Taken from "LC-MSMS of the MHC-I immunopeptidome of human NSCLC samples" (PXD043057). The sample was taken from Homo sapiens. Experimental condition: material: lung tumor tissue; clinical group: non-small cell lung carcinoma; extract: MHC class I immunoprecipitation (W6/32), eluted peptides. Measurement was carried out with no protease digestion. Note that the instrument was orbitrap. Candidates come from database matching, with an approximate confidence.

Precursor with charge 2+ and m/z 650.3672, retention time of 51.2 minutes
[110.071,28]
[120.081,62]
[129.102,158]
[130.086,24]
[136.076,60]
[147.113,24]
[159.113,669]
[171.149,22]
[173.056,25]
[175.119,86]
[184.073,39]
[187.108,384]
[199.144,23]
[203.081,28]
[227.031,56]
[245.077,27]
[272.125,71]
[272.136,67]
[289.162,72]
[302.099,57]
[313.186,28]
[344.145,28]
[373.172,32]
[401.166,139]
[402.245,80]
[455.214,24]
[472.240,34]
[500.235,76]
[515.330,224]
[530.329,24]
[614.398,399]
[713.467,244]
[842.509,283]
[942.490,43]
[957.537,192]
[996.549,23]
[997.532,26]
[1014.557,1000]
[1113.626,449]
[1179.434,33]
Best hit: SVVGDEVVLINR
Match probability: 99%
Alternative assignments: none
Modifications: none; Chemical formula: C56H98N16O19; Share of listed intensity explained: 86%; Backbone bonds with an ion: 10 of 11; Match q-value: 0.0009; Species: Homo sapiens; Measured neutral mass: 1298.720 Da; Order not shown by the fragments: S1-V2
Assignments: 159.113 (a2) | 171.149 (VV-CO internal) | 173.056 (GD internal) | 175.119 (y1) | 187.108 (b2) | 199.144 (VV internal) | 245.077 (DE internal) | 272.125 (VGD internal) | 272.136 (y2-NH3) | 289.162 (y2) | 302.099 (GDE internal) | 344.145 (DEV internal) | 401.166 (VGDE internal) | 402.245 (y3) | 515.330 (y4) | 614.398 (y5) | 713.467 (y6) | 842.509 (y7) | 957.537 (y8) | 996.549 (y9-H2O) | 997.532 (y9-NH3) | 1014.557 (y9) | 1113.626 (y10)